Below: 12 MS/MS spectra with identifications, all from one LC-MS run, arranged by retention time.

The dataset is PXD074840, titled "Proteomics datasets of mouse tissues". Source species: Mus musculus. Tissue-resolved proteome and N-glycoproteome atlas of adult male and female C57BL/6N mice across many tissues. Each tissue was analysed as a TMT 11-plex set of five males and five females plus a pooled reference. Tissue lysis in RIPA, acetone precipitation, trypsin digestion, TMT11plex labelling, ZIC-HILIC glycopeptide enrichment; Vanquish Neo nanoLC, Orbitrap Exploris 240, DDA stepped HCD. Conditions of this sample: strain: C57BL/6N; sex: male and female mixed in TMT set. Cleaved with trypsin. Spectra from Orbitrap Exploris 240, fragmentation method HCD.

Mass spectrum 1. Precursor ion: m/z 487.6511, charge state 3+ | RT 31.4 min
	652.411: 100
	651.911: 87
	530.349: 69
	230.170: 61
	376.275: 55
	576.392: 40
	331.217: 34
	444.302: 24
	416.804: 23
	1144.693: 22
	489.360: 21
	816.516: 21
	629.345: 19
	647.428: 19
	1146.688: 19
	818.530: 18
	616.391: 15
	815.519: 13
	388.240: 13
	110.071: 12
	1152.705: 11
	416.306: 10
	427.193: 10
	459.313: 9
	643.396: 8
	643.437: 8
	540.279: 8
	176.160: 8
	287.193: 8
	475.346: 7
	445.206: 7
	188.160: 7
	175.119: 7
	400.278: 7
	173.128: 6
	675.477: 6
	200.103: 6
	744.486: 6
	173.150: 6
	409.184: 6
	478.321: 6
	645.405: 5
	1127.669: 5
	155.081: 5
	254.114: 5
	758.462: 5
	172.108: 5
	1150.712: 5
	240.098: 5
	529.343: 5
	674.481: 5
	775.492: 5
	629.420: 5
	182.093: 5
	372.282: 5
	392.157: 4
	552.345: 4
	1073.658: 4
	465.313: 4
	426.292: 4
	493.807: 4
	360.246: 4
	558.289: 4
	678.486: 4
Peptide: (tmt)-GLNDK(tmt)VK(tmt) (90%)
Explained peaks: intact tag = 230.170, y1 = 376.275, y3++ = 416.804, b4 = 629.345, b1 = 287.193, y2 = 475.346, b2 = 400.278, a2 = 372.282, y4-H2O++ = 465.313, b5++ = 493.807

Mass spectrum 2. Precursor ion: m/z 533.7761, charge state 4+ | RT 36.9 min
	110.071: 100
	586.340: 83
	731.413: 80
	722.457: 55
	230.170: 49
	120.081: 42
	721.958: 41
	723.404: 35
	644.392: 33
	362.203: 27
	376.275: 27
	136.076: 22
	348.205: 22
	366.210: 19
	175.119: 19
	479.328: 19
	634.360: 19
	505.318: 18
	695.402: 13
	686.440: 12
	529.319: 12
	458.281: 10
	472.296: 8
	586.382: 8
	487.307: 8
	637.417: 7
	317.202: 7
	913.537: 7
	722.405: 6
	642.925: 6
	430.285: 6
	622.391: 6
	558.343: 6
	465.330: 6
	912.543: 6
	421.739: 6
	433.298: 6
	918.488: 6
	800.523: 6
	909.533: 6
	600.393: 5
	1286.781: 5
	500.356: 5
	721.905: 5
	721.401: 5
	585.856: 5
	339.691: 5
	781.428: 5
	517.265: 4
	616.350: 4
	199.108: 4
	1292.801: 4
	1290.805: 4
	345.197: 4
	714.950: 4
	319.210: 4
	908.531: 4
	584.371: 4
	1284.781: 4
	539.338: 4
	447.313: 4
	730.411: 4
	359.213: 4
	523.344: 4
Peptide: (tmt)-DLAQYDAAHHEEFK(tmt) (99%)
Explained peaks: immonium H = 110.071, intact tag = 230.170, immonium F = 120.081, y1 = 376.275, immonium Y = 136.076, b3 = 529.319, b2 = 458.281, a1 = 317.202, a2 = 430.285, y5 = 918.488, y4 = 781.428, b1 = 345.197, y2 = 523.344

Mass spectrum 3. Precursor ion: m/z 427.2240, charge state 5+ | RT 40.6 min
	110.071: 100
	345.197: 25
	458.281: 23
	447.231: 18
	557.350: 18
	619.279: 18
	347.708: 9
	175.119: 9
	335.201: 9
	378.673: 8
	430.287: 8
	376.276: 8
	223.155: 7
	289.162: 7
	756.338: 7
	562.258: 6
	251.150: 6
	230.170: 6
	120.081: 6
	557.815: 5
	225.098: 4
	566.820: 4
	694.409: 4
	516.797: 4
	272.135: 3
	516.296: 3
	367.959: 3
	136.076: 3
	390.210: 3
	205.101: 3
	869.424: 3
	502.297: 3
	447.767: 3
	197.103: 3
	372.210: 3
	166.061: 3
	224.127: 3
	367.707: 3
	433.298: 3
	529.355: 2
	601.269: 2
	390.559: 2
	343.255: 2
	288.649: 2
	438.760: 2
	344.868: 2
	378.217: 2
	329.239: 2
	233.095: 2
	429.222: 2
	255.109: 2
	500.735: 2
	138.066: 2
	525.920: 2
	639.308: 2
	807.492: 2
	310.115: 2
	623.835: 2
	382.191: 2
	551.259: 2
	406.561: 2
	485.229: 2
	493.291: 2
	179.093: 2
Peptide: (tmt)-DLVHLSHTMLHGDGTNR (99%)
Explained peaks: immonium H = 110.071, b1 = 345.197, b2 = 458.281, y4 = 447.231, b3 = 557.350, y6 = 619.279, b4++ = 347.708, y1 = 175.119, y7++ = 378.673, a2 = 430.287, int. HL-CO = 223.155, y2 = 289.162, y7 = 756.338, y5 = 562.258, int. HL = 251.150, intact tag = 230.170, b8-H2O++ = 557.815, int. SH = 225.098, b8++ = 566.820, b4 = 694.409, b7++ 13C = 516.797, y2-NH3 = 272.135, b7++ = 516.296, y3 = 390.210, int. TM-CO = 205.101, y8 = 869.424, b6++ = 447.767, int. SH-CO = 197.103, a3 = 529.355, y6-H2O = 601.269, b6-H2O++ = 438.760, b8+++ = 378.217, int. TM = 233.095, y4-H2O = 429.222, y9++ = 500.735, y14+++ = 525.920, b5 = 807.492, int. HGD = 310.115, int. MLH = 382.191, y10++ = 551.259

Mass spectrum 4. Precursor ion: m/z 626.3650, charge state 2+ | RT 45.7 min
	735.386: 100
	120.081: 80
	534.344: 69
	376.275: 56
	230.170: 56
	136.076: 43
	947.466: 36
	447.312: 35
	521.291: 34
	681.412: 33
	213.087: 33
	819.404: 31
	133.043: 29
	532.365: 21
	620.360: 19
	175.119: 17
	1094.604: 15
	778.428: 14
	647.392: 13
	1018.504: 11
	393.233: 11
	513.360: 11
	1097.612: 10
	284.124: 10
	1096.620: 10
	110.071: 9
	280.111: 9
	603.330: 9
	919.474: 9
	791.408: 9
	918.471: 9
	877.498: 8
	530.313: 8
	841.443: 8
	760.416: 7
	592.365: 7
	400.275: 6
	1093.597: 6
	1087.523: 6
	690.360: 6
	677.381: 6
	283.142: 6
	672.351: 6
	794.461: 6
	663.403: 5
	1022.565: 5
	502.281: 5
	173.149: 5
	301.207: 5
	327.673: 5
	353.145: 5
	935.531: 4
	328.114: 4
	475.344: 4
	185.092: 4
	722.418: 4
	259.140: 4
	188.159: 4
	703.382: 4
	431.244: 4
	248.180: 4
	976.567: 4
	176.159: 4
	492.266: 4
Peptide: (tmt)-SNVFTVVTR (99%)
Explained peaks: immonium F = 120.081, intact tag = 230.170, y1 = 175.119, b5 = 778.428, b6 = 877.498, b3 = 530.313, b5-H2O = 760.416, b4 = 677.381, y8 = 935.531, y6 = 722.418, y2-NH3 = 259.140, b2 = 431.244, b7 = 976.567

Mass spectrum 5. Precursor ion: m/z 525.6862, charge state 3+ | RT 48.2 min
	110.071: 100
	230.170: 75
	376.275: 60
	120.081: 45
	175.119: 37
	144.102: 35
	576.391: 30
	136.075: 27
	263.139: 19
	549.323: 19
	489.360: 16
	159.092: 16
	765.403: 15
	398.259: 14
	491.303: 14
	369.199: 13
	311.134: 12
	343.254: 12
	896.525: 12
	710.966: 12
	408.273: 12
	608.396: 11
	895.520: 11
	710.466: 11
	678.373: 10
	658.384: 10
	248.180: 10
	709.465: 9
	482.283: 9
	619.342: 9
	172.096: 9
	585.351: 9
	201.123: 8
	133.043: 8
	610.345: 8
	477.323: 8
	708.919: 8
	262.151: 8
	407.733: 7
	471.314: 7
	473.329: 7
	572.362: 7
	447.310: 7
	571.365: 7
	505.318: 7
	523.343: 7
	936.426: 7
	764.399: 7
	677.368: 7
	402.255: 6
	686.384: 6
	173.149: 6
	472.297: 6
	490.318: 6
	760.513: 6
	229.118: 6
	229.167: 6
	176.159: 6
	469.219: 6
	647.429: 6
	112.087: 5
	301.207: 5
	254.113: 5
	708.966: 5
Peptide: (tmt)-LK(tmt)DLGITK(tmt) (90%)
Explained peaks: intact tag = 230.170, y1 = 376.275, b1 = 343.254, b3++ = 408.273, y2 = 477.323, y5 = 760.513, y4 = 647.429

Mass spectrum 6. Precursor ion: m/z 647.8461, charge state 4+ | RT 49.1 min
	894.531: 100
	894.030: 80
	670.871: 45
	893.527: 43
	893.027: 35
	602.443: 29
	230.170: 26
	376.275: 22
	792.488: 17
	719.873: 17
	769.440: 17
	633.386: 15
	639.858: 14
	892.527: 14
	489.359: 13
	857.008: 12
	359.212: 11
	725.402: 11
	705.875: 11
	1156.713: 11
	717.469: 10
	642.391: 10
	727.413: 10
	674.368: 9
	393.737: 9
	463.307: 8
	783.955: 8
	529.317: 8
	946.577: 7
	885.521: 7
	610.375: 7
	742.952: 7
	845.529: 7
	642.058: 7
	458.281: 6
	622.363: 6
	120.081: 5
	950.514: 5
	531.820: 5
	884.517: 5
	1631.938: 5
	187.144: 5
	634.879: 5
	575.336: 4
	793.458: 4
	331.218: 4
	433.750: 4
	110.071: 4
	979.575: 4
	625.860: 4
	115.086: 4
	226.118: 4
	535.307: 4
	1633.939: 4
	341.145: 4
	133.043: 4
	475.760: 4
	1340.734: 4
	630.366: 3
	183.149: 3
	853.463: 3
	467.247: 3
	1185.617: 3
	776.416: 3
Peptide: (tmt)-AK(tmt)EFGASEC(cam)ISPQDFSK(tmt) (90%)
Explained peaks: intact tag = 230.170, y1 = 376.275, b9++ = 719.873, b8++ = 639.858, y4 = 725.402, y2 = 463.307, y3 = 610.375, immonium F = 120.081, y6 = 950.514, b6++ = 531.820, b7++ = 575.336, immonium C(cam) = 133.043, y6++ = 475.760, y5 = 853.463, y6-NH3++ = 467.247, b10++ = 776.416
Likely also present: (tmt)-EVATRPLTQDLLK(tmt)/3 at m/z 648.06, with b2 = 458.281, y2 = 489.359, b3 = 529.317, y3 = 602.443, b4 = 630.366, y4 = 717.469, y5 = 845.529, y6 = 946.577, y8 = 1156.713, b10 = 1340.734

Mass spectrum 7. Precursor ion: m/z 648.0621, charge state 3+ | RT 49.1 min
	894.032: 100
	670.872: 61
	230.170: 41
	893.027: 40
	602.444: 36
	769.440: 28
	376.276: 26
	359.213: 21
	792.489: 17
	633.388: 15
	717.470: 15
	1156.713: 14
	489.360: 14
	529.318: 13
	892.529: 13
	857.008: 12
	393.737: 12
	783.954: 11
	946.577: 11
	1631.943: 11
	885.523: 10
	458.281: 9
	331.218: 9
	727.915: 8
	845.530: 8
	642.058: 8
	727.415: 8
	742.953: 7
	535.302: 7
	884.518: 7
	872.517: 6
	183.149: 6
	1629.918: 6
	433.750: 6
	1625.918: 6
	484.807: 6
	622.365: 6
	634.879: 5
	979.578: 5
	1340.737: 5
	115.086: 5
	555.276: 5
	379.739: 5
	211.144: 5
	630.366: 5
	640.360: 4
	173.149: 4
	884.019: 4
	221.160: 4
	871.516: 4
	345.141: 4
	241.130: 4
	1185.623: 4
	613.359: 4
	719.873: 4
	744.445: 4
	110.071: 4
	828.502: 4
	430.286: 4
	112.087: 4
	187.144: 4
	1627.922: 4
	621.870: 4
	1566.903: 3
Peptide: (tmt)-EVATRPLTQDLLK(tmt) (99%)
Explained peaks: b10++ = 670.872, intact tag = 230.170, y3 = 602.444, b5-NH3 = 769.440, y1 = 376.276, b1 = 359.213, y12++ = 792.489, y4 = 717.470, y8 = 1156.713, y2 = 489.360, b3 = 529.318, b5++ = 393.737, b12++ = 783.954, y6 = 946.577, b2 = 458.281, a1 = 331.218, b11++ 13C = 727.915, y5 = 845.530, prec-H2O+++ = 642.058, b11++ = 727.415, y11++ = 742.953, int. PL-CO = 183.149, b6-NH3++ = 433.750, b7-NH3 = 979.578, b10 = 1340.737, int. PLTQD = 555.276, int. PL = 211.144, b4 = 630.366, int. TQD = 345.141, b9++ = 613.359, y5-NH3 = 828.502, a2 = 430.286, immonium R-NH3 = 112.087, b12 = 1566.903

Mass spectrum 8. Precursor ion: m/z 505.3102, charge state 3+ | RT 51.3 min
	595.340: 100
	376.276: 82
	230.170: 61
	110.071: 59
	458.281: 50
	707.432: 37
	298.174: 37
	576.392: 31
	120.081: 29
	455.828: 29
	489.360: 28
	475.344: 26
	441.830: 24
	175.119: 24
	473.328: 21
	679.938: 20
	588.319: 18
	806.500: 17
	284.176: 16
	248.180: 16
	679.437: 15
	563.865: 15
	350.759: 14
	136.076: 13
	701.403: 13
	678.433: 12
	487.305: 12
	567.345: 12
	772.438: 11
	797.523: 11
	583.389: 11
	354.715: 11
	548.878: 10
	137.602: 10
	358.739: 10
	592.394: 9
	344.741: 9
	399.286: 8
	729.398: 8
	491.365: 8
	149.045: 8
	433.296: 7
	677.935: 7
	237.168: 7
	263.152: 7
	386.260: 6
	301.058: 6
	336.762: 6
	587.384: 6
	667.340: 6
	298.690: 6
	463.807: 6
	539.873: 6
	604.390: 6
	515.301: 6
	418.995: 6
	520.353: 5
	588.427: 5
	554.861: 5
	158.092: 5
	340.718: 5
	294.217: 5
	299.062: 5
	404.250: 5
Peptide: (tmt)-LDHIVMTVK(tmt) (99%)
Explained peaks: b3 = 595.340, y1 = 376.276, intact tag = 230.170, immonium H = 110.071, b2 = 458.281, y4 = 707.432, b3++ = 298.174, y3 = 576.392, y2 = 475.344, y5 = 806.500, a3 = 567.345, b4++ = 354.715, b5++ = 404.250

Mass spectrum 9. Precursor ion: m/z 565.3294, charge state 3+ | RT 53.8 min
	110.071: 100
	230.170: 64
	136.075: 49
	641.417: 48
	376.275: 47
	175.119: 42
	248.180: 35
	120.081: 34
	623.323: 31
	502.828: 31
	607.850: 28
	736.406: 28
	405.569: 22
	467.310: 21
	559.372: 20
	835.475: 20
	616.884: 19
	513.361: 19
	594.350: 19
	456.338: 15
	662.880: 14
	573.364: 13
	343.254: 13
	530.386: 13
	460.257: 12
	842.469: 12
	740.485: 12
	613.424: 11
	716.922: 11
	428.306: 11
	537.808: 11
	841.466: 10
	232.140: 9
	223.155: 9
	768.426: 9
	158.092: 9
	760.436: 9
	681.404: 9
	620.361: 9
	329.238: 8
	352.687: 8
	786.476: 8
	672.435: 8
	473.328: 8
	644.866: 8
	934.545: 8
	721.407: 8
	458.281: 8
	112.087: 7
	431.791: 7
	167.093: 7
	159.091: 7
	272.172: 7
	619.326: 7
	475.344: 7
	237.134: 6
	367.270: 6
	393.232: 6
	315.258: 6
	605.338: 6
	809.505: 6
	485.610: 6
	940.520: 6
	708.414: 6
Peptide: (tmt)-VMLVNSMNTVK(tmt) (90%)
Explained peaks: intact tag = 230.170, y1 = 376.275, b3 = 573.364, b1 = 329.238, b5 = 786.476, b4 = 672.435, y2 = 475.344

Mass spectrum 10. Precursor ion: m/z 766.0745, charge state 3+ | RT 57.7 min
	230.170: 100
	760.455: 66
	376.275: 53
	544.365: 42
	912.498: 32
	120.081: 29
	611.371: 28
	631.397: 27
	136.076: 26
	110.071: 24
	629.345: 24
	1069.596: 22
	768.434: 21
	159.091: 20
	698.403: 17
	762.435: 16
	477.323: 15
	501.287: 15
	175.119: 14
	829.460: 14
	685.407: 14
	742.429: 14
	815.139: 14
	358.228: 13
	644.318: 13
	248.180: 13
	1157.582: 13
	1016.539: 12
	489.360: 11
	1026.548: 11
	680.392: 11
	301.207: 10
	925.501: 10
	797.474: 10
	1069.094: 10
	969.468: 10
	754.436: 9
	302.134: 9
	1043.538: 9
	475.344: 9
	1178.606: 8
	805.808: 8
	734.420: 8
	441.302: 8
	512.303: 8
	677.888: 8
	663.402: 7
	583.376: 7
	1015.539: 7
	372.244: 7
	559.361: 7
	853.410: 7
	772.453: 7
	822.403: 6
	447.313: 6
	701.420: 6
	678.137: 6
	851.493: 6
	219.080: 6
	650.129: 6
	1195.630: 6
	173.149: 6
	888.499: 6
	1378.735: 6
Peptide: (tmt)-GAPGVSVDMNITYMSPAK(tmt) (99%)
Explained peaks: intact tag = 230.170, y1 = 376.275, y3 = 544.365, b8 = 912.498, b5 = 611.371, y4 = 631.397, immonium Y = 136.076, b6 = 698.403, y5 = 762.435, b2 = 358.228, b10 = 1157.582, y7 = 1026.548, b6-H2O = 680.392, y6 = 925.501, b7 = 797.474, int. SVD = 302.134, b9 = 1043.538, b4 = 512.303, a5 = 583.376, a9 = 1015.539, y2 = 447.313

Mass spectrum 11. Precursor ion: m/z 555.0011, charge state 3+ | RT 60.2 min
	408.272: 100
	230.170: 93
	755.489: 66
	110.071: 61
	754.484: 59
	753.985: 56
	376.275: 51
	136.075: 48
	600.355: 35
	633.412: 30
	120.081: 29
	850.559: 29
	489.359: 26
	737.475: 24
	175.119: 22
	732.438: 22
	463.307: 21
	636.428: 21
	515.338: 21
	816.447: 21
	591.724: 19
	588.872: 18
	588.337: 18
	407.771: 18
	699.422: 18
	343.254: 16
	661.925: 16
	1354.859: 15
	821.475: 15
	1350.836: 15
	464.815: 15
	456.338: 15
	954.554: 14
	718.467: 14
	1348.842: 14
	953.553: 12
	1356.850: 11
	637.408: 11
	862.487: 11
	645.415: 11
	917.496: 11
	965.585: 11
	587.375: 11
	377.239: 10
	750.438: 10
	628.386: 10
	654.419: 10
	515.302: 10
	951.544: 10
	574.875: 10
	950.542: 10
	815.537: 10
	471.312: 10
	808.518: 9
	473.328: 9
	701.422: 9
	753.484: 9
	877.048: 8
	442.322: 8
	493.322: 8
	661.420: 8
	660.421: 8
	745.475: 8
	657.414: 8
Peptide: (tmt)-MVAGLDTIGLSK(tmt) (90%)
Explained peaks: intact tag = 230.170, y1 = 376.275, y4 = 633.412, y2 = 463.307, b6 = 816.447, b4 = 588.337, b7 = 917.496, b5 = 701.422

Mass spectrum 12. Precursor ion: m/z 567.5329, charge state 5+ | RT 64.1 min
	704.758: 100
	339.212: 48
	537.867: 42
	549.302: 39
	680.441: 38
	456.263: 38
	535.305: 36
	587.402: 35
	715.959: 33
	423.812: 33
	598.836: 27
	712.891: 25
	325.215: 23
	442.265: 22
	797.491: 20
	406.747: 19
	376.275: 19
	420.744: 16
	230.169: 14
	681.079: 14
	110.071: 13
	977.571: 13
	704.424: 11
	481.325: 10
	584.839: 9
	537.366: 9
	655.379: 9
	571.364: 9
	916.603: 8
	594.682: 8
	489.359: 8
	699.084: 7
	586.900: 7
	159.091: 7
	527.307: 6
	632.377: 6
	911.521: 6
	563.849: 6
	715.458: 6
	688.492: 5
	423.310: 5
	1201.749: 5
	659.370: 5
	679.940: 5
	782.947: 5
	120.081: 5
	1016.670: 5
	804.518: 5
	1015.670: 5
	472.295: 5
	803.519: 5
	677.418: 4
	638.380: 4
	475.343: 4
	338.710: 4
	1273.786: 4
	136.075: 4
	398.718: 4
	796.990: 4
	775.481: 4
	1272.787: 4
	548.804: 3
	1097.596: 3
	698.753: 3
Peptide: (tmt)-ELVPIAAQLDREHLFPTAQVK(tmt) (90%)
Explained peaks: y1 = 376.275, intact tag = 230.169, immonium H = 110.071, b3 = 571.364, b12++ = 782.947, immonium F = 120.081, b2 = 472.295, y2 = 475.343, y5 = 775.481